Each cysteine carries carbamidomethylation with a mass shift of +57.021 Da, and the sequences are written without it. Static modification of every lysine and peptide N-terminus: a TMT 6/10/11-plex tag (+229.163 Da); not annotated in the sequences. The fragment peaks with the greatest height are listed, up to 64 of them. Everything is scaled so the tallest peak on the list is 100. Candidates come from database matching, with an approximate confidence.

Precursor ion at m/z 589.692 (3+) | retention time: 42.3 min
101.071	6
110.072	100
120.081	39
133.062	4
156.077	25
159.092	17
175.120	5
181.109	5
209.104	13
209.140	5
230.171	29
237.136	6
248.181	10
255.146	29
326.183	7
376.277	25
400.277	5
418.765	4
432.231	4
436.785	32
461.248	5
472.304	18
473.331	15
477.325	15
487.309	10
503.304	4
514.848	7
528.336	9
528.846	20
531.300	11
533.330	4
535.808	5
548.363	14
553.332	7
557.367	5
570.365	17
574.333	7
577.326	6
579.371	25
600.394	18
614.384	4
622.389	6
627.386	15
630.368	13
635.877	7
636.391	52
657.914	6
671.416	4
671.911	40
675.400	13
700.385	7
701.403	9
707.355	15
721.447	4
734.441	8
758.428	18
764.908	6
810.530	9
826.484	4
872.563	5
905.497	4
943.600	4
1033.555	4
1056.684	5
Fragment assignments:
110.072	imm. H
636.391	b8++
671.911	b9++
436.785	b4++
255.146	y2
230.171	cleaved tag
579.371	b7++
528.846	b6++
472.304	b5++
570.365	b7-H2O++
627.386	b8-H2O++
209.104	AH internal
326.183	y3
237.136	y2-H2O
181.109	AH-CO internal
872.563	b4
1056.684	b6
721.447	b10++
943.600	b5
Top hit: KVADALTNAVAHV
Match probability: 99%
PTMs: only the fixed ones
Elemental formula: C73[13C]8H137N19[15N]2O22
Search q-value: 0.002
Protein: Hemoglobin subunit alpha (HBA1, P69905)
Residues: 62-74

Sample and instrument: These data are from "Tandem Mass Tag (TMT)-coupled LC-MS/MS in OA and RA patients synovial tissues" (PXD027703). Source species: Homo sapiens. Sample details: run type: fraction series; material: synovial tissue; mixed groups: rheumatoid arthritis pools and osteoarthritis pools; extract: high pH reversed-phase peptide fraction. Protein cleavage by trypsin. For these measurements the instrument was Q Exactive and fragmentation was done by HCD.